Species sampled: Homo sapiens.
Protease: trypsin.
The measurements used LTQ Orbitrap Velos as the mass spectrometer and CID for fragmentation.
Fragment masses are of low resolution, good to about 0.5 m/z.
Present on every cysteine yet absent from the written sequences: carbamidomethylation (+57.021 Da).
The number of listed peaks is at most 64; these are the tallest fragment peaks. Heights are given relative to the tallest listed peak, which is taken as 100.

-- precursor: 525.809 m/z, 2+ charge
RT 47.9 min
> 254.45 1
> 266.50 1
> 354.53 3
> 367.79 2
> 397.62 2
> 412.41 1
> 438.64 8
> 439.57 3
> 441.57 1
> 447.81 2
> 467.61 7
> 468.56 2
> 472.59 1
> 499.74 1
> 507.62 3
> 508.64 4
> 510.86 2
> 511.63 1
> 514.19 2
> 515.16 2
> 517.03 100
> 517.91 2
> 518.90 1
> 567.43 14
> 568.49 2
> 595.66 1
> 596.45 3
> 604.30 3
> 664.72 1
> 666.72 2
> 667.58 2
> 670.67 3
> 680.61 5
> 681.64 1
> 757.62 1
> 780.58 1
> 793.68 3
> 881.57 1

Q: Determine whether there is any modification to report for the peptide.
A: Modified: yes (a heavy SILAC label on K9).

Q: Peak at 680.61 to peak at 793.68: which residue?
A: The residue matching the gap of 113.07 is leucine or isoleucine (L/I), residue mass 113.08.

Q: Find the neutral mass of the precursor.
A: The expression (m/z − 1.00728) × 2 evaluates to 1049.603 Da.

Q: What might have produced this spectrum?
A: QELLEALTK(+6) [almost certain]

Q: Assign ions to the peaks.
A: {"y7^2": 397.62, "y4": 438.64, "y4+i": 439.57, "parent-H2O^2": 517.03, "y5": 567.43, "y5+i": 568.49, "b5-NH3": 596.45, "b6-NH3": 667.58, "y6": 680.61, "y6+i": 681.64, "y7": 793.68}

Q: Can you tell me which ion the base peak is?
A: The peak at m/z 517.03 belongs to parent-H2O^2, i.e. the whole peptide after loss of water.

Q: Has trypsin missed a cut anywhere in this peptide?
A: No.